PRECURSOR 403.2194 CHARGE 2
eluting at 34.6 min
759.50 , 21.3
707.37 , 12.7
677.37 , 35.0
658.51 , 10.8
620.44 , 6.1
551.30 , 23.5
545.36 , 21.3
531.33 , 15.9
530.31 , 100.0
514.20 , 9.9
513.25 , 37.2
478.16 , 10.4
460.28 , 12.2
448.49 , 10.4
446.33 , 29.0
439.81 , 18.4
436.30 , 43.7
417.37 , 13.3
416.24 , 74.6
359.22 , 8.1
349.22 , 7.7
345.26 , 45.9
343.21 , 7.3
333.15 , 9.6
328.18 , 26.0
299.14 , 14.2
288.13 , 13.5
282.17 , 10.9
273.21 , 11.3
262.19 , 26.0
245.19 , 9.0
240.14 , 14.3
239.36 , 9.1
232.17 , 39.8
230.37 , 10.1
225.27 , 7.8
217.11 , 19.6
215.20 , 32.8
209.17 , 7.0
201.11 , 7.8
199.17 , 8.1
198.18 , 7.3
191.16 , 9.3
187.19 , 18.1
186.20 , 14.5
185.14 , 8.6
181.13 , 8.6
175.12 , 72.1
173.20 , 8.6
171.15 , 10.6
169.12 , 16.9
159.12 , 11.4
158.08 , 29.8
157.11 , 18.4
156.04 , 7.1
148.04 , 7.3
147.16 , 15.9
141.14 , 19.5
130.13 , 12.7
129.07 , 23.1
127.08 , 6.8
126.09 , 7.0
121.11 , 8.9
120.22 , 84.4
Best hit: GAFNALGR
Confidence: secure, 99%
Next best: none
Modifications: none; Chemical formula: C35H56N12O10; Error: +0.0 ppm; Bond coverage: 6 of 7; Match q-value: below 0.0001; Neutral mass: 804.424 Da
Peak identities: 120.22 = imm. F; 129.07 = b2; 157.11 = y1-H2O; 158.08 = y1-NH3; 175.12 = y1; 232.17 = y2; 328.18 = y3-NH3; 345.26 = y3; 416.24 = y4; 417.37 = y4 M+1; 513.25 = y5-NH3; 514.20 = y5-NH3 M+1; 530.31 = y5; 531.33 = y5 M+1; 677.37 = y6

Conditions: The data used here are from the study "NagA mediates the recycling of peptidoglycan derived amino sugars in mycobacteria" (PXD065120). Origin (species): Mycolicibacterium smegmatis. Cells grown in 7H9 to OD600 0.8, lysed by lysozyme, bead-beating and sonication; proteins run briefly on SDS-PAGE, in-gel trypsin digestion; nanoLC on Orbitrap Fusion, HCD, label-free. The sample: material: whole cells; medium: Middlebrook 7H9; time: mid-exponential phase (OD600 0.8); genotype: wild type. Digestion enzyme: trypsin. These spectra were measured on Orbitrap Fusion. Fragment m/z values are accurate only to about 0.5.